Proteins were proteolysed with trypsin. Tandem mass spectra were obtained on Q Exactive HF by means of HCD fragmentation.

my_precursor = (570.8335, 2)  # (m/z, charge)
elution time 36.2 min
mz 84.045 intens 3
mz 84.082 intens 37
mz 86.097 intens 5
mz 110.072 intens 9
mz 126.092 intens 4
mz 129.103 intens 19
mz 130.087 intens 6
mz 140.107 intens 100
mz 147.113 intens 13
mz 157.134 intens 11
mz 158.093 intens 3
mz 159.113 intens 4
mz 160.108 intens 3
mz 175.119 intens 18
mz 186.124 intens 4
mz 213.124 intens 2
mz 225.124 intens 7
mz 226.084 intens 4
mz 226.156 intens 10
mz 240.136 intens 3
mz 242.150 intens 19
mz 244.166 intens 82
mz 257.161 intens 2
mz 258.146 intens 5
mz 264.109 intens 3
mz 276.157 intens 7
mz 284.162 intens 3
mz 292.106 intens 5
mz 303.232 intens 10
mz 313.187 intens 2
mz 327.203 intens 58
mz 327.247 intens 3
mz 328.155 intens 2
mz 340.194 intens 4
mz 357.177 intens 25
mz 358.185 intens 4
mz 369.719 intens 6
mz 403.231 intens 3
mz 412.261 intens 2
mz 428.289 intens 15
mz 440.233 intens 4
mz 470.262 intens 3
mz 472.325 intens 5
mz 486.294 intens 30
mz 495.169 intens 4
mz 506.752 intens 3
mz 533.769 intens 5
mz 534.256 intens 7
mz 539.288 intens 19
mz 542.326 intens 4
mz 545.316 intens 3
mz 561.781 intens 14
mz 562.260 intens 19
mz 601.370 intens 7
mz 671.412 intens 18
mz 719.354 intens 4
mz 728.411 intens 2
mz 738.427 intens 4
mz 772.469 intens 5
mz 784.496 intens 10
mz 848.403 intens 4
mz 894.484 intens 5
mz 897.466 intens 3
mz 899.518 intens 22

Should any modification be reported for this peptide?
Yep: propionylation on K2.

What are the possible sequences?
GK(prop)DIGKPIEK - strong

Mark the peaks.
y6-18^2 at 327.203; immonium K-17 at 84.082; y4 at 486.294; b3 at 357.177; y8 at 899.518; y1-18 at 129.103; b2 at 242.150; y6 at 671.412; y1 at 147.113; y7 at 784.496; b2-17 at 225.124; y2 at 276.157; y1-17 at 130.087; y2-18 at 258.146; immonium L/I at 86.097; y9^2 at 542.326; b4 at 470.262; immonium E-18 at 84.045

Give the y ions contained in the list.
y1, y2, y4, y6, y7, y8 and y9.

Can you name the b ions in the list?
b2, b3 and b4.

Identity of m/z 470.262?
It is b4 at m/z 470.262: the first 4 residues (GKDI), charge 1+.

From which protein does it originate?
Endothelial differentiation-related factor 1 (EDF1, O60869), residues 134 to 143.